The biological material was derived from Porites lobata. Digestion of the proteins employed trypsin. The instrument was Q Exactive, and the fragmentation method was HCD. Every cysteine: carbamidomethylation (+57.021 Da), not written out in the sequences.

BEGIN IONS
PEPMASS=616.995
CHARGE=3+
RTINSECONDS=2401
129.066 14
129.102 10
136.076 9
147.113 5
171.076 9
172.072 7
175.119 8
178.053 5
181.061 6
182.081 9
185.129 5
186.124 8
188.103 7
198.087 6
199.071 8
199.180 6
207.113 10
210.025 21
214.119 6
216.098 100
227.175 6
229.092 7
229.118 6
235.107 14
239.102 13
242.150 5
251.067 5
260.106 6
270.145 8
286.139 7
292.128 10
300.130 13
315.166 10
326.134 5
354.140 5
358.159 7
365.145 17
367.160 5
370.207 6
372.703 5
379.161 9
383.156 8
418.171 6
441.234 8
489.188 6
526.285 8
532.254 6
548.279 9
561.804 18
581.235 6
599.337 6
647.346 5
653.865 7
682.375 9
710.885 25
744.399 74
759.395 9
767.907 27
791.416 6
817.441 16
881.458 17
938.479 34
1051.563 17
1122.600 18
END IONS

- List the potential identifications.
  TNVNGGAIALGHPVGTSGAR
Match confidence: 0.99
Also possible: none in contention

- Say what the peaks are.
  y1 at 175.119; y6 at 548.279; y7 at 647.346; y8 at 744.399; y8(2+) at 372.703; y9 at 881.458; y9(2+) at 441.234; y10 at 938.479; y11 at 1051.563; y11(2+) at 526.285; y12 at 1122.600; y12(2+) at 561.804; y14(2+) at 653.865; y15(2+) at 682.375; y16(2+) at 710.885; y17(2+) at 767.907; y18(2+) at 817.441; b2 at 216.098; b3 at 315.166; y17-NH3(2+) at 759.395; b2-H2O at 198.087; b2-NH3 at 199.071; a2 at 188.103; GA internal at 129.066; NG internal at 172.072; AI internal at 185.129; NV-CO internal at 186.124; NV internal at 214.119; NGG internal at 229.092; GAI internal at 242.150; NGGA internal at 300.130

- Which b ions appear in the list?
  b2 and b3.

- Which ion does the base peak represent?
  mz=216.098; ion=b2; description=the first 2 residues (TN), charge 1+

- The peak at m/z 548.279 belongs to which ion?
  The signal at m/z 548.279 is annotated y6: the last 6 residues (GTSGAR), charge 1+.